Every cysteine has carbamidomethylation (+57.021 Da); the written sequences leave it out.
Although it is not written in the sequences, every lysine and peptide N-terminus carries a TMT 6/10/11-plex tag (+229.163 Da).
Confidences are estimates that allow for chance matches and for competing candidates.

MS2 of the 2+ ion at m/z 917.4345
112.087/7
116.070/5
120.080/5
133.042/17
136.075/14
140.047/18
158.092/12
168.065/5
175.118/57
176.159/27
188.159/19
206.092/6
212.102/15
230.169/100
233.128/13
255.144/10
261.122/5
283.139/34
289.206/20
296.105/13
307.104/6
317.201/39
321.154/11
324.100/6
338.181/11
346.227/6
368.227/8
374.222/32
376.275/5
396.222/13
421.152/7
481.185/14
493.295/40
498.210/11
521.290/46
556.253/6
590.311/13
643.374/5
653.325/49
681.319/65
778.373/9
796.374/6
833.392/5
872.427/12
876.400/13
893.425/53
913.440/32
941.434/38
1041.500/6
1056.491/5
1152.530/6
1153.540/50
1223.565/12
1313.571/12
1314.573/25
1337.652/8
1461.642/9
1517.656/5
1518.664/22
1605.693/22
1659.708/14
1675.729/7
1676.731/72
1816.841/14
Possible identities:
#1 SGFCPYPGGAICYR | very strong
Mods: only the fixed ones
Chemical formula: C79[13C]4H121N20[15N]O22S2
Error: +0.2 ppm
Intensity explained: 73%
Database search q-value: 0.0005
Measured neutral mass: 1832.854 Da
Assigned peaks: intact tag at 230.17, b4 at 681.32, y1 at 175.12, y8 at 893.43, y10 at 1153.54, a4 at 653.33, b3 at 521.29, a3 at 493.30, b1 at 317.20, b6 at 941.43, int PGGA at 283.14, a6 at 913.44, b2 at 374.22, a1 at 289.21, immonium C(cam) at 133.04, int PGG at 212.10, y3-NH3 at 481.19, immonium Y at 136.08, y8-NH3 at 876.40, int CY-CO at 296.11, int PGGAI at 396.22, int PY-CO at 233.13, y11 at 1313.57, y1-NH3 at 158.09, b10 at 1223.57, y2 at 338.18, y3 at 498.21, y2-NH3 at 321.15, b5 at 778.37, immonium R-NH3 at 112.09, int CPY at 421.15, int CY at 324.10, a2 at 346.23, int PGGAIC at 556.25, y7 at 796.37, b9 at 1152.53, y9 at 1056.49, int PY at 261.12, immonium F at 120.08, y13 at 1517.66

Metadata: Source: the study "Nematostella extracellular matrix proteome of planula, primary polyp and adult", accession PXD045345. Source organism: Nematostella vectensis. The sample: material: decellularized mesoglea (extracellular matrix). Proteins were proteolysed with trypsin. Data acquired on Q Exactive.